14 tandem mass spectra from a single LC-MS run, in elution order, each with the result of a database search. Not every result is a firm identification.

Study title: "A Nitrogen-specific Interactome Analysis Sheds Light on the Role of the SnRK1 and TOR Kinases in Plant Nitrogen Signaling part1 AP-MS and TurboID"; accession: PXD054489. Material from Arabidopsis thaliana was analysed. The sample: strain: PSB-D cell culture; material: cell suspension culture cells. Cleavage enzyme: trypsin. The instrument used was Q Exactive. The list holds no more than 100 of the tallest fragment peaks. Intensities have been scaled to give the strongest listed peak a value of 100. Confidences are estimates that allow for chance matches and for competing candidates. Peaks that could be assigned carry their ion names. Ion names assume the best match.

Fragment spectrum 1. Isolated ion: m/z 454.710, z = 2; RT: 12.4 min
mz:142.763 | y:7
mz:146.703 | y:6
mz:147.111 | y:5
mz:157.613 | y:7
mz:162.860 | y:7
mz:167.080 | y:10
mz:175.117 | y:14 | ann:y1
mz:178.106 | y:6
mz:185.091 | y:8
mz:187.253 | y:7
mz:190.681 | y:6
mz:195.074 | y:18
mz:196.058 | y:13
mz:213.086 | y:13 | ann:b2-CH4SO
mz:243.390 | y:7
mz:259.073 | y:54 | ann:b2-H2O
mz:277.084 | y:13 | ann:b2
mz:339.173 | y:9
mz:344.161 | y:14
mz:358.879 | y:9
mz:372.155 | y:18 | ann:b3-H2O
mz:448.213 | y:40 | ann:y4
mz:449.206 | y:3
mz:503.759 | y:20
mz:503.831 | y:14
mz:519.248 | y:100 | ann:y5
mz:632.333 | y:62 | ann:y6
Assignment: EM[Oxidation]IAGSER
Estimated probability: 0.80
Neutral mass: 907.405 Da

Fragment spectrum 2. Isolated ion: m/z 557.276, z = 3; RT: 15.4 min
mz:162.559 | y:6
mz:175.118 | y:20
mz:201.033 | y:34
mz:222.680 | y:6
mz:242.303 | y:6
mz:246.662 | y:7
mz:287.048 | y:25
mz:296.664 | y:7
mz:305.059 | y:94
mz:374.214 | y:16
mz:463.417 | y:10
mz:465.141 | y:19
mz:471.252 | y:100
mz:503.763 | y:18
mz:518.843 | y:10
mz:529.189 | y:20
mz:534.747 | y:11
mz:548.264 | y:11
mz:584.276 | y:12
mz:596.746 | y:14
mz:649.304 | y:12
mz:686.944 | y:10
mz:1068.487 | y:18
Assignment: unidentified
Neutral mass: 1668.806 Da

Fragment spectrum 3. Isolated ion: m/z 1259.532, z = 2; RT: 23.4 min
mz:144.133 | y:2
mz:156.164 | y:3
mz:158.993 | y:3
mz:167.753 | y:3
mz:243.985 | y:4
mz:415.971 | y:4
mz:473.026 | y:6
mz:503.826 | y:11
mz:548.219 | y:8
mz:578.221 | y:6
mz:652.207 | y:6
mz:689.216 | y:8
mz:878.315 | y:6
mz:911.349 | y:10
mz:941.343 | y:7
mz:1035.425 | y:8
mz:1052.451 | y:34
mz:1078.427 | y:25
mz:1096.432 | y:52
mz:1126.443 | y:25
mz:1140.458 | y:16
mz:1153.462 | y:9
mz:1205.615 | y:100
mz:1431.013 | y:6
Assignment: unassigned
Neutral mass: 2517.049 Da

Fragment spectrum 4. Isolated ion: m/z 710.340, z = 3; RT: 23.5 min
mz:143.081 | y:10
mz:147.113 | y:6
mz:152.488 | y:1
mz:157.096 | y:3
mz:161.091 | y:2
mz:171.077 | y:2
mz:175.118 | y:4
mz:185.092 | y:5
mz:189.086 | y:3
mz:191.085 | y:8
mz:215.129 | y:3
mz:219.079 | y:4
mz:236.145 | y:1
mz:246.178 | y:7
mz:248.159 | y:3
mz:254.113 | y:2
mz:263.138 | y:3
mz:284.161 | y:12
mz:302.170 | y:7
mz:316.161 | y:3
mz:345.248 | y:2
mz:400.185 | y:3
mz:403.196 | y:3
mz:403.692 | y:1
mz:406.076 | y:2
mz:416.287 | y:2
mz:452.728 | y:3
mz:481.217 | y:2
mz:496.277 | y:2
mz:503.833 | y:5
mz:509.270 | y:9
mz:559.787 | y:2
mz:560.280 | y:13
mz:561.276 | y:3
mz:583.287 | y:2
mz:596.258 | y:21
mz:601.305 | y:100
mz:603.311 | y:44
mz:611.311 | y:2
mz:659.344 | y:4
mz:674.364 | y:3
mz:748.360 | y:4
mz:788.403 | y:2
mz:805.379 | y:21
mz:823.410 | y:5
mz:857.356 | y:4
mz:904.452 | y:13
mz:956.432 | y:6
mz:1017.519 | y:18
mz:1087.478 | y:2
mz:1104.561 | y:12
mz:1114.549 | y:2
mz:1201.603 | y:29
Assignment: unidentified
Neutral mass: 2127.998 Da

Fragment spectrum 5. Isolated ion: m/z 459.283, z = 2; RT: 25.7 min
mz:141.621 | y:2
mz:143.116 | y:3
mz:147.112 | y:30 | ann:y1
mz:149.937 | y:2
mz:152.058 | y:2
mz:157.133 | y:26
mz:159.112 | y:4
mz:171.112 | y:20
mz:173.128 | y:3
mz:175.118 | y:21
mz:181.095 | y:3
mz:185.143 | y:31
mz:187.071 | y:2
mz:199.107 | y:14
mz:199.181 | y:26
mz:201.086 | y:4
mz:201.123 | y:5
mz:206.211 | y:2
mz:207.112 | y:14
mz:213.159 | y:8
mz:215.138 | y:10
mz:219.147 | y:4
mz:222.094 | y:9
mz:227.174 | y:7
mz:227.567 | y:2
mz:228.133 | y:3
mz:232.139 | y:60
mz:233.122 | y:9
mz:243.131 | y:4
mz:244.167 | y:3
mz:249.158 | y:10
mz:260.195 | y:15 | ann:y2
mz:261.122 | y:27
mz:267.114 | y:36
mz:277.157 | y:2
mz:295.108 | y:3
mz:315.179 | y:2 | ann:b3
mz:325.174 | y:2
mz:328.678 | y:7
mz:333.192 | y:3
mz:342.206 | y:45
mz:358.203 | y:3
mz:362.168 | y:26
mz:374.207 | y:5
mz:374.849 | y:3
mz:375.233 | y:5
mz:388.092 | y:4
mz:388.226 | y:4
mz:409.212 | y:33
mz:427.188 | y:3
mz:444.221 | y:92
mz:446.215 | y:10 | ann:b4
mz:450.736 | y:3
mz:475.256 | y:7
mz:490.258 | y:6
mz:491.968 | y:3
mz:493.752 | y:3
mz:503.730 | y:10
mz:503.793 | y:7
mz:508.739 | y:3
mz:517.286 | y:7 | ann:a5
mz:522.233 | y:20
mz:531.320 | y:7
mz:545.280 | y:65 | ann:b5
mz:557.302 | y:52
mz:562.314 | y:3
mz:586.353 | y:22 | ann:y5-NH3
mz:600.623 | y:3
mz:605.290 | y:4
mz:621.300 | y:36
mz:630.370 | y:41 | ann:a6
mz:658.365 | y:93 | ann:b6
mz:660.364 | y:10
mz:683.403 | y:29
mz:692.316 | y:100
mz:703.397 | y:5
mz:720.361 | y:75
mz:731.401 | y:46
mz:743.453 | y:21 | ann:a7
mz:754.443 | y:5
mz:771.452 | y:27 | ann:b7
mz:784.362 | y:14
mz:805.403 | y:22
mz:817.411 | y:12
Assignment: RGTMVIIK
Estimated probability: 0.50
Neutral mass: 916.551 Da

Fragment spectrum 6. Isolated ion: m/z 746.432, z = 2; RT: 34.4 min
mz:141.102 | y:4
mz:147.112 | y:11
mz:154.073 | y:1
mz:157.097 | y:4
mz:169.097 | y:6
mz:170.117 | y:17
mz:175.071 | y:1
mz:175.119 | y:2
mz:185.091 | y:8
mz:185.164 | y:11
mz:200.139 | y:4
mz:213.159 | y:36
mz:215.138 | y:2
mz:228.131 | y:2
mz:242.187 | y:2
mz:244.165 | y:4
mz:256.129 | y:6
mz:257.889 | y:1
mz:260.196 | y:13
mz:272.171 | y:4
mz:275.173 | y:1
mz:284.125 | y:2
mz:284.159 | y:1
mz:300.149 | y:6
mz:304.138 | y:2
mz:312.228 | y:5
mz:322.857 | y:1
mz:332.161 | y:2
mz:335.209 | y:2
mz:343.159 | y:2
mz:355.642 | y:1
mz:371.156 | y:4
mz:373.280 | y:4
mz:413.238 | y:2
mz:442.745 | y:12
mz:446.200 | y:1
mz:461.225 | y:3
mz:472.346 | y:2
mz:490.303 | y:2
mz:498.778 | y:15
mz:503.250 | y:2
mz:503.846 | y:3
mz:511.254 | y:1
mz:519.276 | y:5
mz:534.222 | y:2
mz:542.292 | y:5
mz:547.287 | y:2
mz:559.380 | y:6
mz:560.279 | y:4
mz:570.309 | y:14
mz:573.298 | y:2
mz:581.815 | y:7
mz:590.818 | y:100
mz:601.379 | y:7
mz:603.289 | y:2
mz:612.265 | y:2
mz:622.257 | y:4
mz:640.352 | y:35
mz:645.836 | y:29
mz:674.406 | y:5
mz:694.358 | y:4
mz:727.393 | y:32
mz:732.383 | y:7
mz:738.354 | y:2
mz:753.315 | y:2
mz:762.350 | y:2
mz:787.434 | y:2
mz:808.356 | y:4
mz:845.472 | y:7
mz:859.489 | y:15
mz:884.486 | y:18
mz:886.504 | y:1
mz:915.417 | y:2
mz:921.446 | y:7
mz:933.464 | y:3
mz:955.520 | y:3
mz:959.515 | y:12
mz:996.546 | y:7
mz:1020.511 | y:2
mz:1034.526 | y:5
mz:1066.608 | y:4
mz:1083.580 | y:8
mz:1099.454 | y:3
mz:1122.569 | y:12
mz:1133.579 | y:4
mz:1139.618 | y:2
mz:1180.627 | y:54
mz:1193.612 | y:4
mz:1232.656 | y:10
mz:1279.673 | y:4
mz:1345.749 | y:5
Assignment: none found
Neutral mass: 1490.849 Da

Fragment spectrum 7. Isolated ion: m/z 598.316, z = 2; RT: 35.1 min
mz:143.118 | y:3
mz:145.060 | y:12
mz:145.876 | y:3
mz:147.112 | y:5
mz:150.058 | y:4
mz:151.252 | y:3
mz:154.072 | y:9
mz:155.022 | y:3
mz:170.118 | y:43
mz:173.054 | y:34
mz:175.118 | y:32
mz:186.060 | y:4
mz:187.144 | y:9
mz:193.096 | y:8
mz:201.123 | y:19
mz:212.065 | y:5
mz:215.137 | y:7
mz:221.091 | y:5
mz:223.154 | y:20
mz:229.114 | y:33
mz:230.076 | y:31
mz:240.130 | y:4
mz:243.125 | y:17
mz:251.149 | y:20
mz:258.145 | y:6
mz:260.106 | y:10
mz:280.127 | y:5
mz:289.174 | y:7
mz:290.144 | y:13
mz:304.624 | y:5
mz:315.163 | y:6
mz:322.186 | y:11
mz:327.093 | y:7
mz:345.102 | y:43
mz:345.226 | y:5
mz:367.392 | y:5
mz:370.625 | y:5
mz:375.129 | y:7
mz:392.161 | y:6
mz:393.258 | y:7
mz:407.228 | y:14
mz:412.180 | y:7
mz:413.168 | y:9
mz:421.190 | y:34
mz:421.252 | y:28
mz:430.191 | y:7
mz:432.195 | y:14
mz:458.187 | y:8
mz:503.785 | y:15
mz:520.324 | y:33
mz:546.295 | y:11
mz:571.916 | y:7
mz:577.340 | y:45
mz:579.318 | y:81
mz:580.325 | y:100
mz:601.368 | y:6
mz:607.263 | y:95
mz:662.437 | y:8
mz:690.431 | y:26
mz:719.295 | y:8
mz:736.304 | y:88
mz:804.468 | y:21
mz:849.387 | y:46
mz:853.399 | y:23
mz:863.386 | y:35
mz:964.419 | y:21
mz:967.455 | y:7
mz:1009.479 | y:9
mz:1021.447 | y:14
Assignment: unknown
Neutral mass: 1194.617 Da
A peptide near this m/z would explain some peaks: DGGDLEWMDR/2 at m/z 597.25, with b2 173.054, y1 175.118, b3 230.076, y2 290.144, b4 345.102, y3 421.190, b5 458.187, y4 607.263, y5 736.304, y6 849.387, y7 964.419, y8 1021.447

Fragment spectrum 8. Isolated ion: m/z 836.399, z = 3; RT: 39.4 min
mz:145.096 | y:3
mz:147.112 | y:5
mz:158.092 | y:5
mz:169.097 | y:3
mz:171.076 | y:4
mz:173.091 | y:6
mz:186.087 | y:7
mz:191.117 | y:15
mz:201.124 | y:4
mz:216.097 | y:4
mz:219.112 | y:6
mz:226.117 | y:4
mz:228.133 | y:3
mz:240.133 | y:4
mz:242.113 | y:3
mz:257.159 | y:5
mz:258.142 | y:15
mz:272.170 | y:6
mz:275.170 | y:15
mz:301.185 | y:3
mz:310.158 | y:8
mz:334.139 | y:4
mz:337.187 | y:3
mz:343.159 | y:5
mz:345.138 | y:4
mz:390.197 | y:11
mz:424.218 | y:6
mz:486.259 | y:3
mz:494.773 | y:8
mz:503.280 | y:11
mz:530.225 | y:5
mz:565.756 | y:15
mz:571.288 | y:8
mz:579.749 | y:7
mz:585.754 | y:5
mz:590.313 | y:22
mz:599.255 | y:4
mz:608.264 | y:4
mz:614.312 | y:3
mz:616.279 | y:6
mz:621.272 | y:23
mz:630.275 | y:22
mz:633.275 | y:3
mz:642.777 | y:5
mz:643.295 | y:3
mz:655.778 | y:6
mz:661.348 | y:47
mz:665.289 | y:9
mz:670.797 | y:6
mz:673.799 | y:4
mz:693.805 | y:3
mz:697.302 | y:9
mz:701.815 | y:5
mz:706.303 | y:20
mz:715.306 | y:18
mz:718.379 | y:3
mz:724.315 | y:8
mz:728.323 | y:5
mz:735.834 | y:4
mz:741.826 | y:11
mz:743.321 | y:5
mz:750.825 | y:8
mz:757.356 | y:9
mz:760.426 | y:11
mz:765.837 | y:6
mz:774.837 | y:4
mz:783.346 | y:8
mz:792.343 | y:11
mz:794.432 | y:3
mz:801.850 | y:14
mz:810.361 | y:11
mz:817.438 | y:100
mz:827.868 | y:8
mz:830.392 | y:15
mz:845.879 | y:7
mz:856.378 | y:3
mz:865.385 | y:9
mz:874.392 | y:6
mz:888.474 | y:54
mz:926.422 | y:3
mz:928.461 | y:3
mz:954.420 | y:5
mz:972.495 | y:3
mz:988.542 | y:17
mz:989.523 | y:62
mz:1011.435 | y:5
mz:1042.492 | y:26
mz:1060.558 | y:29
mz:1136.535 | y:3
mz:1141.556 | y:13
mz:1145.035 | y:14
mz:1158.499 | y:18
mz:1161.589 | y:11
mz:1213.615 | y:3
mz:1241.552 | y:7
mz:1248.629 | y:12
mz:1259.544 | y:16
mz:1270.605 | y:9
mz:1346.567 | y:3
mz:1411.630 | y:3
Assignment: no reliable match
Neutral mass: 2506.175 Da

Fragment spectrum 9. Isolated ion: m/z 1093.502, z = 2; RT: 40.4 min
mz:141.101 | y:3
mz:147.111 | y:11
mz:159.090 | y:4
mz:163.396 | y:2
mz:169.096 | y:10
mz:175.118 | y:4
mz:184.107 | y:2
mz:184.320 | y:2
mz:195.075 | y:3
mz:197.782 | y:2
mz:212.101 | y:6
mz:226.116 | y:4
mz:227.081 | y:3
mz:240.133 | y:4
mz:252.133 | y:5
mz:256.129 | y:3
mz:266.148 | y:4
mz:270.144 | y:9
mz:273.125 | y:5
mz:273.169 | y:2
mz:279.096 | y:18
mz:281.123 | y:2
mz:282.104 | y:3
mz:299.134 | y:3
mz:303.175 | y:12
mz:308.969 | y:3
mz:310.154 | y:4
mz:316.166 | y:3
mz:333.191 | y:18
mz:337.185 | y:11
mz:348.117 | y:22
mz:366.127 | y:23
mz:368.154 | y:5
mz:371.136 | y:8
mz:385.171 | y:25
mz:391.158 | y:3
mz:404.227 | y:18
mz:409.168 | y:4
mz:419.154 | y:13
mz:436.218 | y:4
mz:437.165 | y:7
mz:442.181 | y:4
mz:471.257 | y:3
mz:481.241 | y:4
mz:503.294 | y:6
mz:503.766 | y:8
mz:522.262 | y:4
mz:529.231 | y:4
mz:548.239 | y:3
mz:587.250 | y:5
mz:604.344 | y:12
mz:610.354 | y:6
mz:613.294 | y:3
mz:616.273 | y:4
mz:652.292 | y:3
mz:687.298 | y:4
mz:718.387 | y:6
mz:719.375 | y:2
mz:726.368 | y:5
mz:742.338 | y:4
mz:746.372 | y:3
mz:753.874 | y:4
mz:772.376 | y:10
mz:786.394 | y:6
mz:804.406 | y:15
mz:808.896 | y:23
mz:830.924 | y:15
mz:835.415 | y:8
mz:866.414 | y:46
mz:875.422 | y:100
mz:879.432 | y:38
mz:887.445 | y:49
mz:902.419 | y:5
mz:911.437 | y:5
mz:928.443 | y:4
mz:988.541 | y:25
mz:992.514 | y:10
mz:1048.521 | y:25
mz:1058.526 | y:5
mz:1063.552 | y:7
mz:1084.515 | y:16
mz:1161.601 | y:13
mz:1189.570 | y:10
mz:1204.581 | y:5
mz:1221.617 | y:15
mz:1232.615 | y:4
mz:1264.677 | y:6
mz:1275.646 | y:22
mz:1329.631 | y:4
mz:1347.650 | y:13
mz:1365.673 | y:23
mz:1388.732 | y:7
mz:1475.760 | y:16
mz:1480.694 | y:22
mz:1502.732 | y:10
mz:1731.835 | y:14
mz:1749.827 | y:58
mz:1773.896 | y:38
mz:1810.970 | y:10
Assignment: unidentified
Neutral mass: 2184.989 Da

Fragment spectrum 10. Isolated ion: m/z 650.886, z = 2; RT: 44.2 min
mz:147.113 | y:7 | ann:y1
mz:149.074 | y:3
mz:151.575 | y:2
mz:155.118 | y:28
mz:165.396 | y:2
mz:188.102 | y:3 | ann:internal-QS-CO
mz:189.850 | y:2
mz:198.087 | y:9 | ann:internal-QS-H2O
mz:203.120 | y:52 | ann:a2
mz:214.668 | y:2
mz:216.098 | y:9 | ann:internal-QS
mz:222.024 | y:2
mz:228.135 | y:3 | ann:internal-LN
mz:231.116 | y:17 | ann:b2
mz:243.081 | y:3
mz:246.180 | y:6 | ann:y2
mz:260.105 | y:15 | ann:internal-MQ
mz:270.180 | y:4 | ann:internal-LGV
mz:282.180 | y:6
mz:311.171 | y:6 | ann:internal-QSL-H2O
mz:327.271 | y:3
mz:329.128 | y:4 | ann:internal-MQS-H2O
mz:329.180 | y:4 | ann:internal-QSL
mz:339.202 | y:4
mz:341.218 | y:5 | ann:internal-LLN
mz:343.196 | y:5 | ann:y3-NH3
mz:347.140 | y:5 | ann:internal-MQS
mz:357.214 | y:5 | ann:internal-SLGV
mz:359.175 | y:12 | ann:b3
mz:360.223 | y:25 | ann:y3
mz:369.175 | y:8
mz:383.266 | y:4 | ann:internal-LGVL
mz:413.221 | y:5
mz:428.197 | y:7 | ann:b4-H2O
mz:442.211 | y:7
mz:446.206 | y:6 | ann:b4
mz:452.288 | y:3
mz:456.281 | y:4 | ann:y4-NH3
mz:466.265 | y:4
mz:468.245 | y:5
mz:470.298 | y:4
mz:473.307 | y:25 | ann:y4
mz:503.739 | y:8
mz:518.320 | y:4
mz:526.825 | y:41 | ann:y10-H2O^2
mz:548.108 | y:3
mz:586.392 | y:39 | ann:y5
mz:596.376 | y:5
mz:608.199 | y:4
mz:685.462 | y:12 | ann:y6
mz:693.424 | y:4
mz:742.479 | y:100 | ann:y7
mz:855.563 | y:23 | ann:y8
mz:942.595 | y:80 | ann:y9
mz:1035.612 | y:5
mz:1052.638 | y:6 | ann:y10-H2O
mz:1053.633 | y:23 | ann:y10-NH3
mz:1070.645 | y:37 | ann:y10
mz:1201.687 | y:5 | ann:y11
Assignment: VMQSLGVLLNVK
Estimated probability: 0.99
Matched intensity: 83%
Neutral mass: 1299.757 Da

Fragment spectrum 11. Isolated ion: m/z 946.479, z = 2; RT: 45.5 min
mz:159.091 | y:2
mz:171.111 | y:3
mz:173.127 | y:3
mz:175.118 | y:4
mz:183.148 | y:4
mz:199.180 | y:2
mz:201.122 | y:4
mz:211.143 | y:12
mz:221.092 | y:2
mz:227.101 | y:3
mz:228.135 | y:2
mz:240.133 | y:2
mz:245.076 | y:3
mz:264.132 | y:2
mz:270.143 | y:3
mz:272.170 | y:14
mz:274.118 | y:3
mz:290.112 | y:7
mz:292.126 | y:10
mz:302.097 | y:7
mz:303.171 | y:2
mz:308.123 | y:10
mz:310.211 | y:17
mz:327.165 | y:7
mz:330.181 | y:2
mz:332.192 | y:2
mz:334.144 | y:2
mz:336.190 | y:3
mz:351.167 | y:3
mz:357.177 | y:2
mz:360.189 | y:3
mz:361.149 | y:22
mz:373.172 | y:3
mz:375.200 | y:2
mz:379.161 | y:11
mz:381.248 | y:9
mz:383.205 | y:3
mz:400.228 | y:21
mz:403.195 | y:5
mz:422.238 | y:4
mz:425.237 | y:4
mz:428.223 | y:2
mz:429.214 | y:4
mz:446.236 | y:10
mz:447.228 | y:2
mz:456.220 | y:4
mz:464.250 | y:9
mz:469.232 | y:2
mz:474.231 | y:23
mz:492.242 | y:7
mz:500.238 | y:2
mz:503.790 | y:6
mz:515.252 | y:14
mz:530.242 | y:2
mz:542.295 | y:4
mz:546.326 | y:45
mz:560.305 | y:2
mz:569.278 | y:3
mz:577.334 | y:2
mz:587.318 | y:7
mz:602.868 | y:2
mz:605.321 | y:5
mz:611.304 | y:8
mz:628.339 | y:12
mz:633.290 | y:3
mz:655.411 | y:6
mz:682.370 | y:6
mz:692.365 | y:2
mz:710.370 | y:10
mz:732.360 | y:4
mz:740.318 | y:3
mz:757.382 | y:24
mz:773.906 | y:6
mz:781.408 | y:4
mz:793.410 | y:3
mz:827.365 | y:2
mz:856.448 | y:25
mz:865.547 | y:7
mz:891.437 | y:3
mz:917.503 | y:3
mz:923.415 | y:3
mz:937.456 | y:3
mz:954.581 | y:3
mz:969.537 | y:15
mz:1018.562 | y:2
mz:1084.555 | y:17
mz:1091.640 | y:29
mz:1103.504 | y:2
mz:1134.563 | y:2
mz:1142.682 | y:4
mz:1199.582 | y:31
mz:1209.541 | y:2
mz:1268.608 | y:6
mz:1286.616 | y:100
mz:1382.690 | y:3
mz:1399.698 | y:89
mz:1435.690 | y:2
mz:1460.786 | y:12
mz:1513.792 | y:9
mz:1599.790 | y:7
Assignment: unassigned
Neutral mass: 1890.943 Da

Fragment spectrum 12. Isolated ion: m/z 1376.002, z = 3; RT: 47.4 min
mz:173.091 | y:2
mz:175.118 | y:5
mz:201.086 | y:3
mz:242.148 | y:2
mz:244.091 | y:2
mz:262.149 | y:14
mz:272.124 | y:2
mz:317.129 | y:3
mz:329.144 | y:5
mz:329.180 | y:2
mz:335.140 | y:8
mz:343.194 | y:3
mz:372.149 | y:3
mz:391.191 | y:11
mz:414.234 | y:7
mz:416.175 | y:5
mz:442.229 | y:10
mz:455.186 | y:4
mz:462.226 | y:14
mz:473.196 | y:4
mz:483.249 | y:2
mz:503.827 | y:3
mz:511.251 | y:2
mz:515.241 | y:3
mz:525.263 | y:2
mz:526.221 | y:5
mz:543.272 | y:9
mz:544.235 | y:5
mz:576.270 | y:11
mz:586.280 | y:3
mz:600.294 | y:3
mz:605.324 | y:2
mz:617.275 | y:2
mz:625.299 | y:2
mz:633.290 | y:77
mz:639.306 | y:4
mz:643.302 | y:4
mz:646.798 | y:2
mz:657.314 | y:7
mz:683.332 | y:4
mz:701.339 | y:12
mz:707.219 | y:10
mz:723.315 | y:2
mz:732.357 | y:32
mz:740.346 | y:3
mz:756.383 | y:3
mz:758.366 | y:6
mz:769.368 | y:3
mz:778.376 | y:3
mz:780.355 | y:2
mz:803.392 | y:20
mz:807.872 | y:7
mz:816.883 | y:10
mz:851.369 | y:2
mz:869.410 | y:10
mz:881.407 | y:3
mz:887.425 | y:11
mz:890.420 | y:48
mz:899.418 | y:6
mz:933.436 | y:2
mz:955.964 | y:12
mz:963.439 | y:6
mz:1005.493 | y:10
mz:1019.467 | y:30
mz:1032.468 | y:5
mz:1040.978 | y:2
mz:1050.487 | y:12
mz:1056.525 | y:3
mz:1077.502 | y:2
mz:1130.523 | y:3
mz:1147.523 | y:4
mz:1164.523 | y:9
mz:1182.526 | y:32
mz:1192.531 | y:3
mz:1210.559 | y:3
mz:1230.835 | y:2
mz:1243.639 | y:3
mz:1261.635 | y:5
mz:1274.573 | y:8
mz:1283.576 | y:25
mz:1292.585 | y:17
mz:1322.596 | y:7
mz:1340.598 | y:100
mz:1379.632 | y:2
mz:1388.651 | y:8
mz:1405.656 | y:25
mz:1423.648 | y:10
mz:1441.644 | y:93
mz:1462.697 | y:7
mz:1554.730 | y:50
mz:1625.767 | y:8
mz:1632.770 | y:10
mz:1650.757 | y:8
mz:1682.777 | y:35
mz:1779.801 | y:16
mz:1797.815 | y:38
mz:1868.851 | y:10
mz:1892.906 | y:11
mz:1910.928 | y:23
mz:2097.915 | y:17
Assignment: no reliable match
Neutral mass: 4124.984 Da

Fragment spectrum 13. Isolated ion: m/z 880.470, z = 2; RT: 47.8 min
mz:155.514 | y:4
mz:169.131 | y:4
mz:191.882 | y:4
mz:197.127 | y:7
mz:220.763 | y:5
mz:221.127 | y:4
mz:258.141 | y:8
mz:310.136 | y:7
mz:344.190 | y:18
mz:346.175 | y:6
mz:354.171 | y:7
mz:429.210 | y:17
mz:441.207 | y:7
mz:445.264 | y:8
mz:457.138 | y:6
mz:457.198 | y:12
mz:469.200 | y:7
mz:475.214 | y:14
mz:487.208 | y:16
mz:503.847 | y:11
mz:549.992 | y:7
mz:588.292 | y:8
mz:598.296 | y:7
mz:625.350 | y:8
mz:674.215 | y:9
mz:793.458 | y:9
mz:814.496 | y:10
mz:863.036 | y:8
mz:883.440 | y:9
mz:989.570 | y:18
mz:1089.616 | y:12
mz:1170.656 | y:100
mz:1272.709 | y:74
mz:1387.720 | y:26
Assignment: unidentified
Neutral mass: 1758.925 Da

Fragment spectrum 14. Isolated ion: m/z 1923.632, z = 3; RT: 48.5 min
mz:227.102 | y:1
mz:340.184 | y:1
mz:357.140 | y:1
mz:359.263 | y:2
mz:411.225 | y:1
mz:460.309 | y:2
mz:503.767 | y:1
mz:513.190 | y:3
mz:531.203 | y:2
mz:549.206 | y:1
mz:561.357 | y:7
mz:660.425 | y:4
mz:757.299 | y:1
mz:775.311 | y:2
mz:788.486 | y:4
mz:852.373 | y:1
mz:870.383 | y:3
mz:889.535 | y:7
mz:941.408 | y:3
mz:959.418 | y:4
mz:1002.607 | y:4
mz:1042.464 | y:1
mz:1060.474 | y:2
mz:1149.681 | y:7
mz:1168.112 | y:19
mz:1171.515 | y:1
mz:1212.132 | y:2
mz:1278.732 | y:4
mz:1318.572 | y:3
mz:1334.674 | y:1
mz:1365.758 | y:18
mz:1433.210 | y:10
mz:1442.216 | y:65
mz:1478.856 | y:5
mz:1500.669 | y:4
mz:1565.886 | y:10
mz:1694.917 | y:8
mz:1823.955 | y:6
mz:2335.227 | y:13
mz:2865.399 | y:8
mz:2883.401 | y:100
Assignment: not identified
Neutral mass: 5767.874 Da